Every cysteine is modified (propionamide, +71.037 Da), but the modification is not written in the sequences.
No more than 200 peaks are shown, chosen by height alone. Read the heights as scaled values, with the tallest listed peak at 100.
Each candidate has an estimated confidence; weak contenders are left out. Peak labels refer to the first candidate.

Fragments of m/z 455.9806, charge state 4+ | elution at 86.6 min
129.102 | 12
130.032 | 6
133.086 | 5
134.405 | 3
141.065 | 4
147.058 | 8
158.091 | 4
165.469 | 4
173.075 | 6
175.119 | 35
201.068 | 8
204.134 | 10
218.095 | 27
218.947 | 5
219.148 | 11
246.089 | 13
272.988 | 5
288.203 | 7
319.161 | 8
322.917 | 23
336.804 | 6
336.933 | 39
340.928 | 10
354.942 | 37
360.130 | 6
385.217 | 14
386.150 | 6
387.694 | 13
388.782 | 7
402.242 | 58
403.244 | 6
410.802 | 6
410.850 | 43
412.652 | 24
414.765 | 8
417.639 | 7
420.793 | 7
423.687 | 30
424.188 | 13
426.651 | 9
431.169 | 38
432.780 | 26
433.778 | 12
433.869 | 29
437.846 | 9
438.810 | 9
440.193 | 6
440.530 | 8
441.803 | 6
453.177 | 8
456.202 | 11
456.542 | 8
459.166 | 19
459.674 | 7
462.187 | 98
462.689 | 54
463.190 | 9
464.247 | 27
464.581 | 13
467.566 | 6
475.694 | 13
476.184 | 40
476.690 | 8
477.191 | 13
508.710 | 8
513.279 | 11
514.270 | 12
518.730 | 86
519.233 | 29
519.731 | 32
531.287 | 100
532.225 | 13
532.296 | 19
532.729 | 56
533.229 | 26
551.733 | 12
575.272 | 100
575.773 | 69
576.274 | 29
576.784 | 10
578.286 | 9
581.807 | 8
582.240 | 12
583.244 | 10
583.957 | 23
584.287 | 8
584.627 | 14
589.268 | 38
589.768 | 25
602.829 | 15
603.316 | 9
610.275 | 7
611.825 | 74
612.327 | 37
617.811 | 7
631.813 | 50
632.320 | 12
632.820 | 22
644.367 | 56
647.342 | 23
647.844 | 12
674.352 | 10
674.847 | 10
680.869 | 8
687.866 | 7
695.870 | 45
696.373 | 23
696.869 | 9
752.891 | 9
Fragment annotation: none made
Plausible peptides: none found
Precursor neutral mass: 1819.893 Da

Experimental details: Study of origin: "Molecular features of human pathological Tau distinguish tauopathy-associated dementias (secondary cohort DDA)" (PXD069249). The sample comes from Homo sapiens. Pathological Tau was isolated from post-mortem brain tissue of people with different tauopathies to find disease-specific molecular features. This subset compares progressive supranuclear palsy, corticobasal degeneration and Pick's disease in one brain region (Brodmann area 39). Brain homogenised, sarkosyl-insoluble fraction isolated, FASP digestion with trypsin, C18 desalting; nanoLC (120 min gradient, C18) on Q Exactive, label-free DDA with HCD. Sample conditions: material: brain tissue, Brodmann area 39; extract: sarkosyl-insoluble fraction; clinical group: Pick's disease. Cleaved with trypsin. Spectra from Q Exactive HF, fragmentation method HCD.